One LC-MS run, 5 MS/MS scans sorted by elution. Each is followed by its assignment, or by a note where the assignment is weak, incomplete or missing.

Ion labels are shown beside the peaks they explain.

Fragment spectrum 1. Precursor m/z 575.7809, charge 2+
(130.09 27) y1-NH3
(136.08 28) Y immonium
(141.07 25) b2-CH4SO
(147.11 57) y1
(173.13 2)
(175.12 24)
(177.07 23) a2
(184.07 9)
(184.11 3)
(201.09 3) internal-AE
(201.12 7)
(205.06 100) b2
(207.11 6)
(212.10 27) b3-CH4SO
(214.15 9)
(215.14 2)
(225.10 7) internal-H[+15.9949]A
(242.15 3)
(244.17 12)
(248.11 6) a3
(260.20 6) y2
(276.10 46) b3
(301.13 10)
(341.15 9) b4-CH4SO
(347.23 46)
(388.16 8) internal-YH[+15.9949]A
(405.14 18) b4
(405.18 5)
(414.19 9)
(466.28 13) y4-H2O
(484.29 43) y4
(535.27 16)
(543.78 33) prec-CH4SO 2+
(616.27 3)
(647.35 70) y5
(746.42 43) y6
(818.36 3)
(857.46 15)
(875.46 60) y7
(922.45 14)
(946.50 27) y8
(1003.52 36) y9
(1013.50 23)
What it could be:
  M[+15.9949]GAEVYH[+15.9949]ALK (35%)
  another sequence or form (65%)

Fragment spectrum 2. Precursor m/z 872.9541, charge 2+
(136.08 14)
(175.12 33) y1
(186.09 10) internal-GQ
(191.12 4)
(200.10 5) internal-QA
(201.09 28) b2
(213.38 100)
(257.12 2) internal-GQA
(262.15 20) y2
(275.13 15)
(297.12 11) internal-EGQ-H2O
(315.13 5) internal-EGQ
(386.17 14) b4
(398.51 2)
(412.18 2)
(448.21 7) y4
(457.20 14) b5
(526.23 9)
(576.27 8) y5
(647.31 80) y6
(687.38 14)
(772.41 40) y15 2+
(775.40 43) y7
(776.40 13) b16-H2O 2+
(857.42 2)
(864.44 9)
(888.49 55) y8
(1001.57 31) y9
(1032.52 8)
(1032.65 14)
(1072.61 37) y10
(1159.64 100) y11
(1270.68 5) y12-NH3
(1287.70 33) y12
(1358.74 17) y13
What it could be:
  AEGQAQSAILKAQGESR at M+1 (99%)
Calculated mass: 1742.8911 Da

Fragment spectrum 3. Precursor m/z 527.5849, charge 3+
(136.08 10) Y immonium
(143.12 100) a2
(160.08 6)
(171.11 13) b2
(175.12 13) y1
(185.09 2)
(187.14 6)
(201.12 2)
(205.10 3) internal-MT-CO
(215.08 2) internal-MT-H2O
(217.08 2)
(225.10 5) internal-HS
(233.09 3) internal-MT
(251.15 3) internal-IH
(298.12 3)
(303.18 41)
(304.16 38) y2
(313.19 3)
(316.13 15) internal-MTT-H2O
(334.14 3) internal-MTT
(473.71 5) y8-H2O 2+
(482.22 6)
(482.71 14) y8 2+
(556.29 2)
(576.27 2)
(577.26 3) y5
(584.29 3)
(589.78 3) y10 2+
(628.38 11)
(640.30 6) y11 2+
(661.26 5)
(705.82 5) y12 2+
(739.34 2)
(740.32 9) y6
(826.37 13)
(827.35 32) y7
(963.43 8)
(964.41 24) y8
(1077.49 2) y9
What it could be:
  GIMTTIHSYTGDQ[+0.9840]R (95%)
Calculated mass: 1579.7301 Da

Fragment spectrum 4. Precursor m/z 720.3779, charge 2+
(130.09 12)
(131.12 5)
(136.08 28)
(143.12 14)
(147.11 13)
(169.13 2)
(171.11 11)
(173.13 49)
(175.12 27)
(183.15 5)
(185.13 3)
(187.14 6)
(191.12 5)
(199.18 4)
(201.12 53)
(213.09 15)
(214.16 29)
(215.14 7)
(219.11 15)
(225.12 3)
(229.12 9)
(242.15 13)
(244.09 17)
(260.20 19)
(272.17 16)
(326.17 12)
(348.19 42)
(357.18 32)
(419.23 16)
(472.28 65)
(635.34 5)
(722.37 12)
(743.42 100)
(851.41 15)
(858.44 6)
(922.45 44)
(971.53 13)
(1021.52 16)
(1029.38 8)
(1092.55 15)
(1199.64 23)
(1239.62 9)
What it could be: no confident match

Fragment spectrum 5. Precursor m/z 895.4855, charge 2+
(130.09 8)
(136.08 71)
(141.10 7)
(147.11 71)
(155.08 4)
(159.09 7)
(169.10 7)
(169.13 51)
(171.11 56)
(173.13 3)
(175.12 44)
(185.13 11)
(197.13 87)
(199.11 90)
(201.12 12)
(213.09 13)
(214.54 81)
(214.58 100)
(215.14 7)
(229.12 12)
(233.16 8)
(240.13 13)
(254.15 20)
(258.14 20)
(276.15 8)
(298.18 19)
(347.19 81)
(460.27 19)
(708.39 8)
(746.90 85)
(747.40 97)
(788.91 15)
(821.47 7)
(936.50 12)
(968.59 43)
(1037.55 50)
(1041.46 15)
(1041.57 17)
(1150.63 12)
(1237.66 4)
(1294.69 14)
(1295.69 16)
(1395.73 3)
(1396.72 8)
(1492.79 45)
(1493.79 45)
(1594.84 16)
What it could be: no peptide assigned

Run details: For digestion, trypsin was used. Measured on Q Exactive.